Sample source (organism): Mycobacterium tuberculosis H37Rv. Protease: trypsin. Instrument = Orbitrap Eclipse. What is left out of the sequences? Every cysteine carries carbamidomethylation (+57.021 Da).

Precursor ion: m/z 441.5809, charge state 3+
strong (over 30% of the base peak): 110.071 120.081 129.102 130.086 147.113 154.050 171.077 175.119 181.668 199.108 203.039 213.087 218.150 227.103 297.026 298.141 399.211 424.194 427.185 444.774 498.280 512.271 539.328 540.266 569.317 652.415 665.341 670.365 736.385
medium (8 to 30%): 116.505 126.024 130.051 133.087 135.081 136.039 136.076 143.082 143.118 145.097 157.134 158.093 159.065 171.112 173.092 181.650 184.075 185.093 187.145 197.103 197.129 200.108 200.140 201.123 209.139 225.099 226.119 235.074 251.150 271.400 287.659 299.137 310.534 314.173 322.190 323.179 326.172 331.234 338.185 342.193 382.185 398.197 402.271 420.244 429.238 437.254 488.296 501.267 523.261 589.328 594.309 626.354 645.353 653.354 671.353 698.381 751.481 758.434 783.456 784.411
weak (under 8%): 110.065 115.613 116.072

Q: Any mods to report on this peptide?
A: Yes, this peptide carries oxidation on M2.

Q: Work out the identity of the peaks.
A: 147.113 y1 | 218.150 y2 | 331.234 y3 | 402.271 y4 | 539.328 y5 | 652.415 y6 | 751.481 y7 | 444.774 y8^2 | 488.296 y9^2 | 235.074 b2 | 784.411 b7 | 129.102 y1-18 | 130.086 y1-17 | 200.140 y2-18 | 201.123 y2-17 | 171.077 b2-64 | 110.071 imm H

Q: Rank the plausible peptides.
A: SM[+15.9949]LSHVLHAIAK - 99%

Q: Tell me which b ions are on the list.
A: b2 and b7.

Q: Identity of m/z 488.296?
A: Peak at m/z 488.296, assigned y9^2: the last 9 residues (SHVLHAIAK), charge 2+.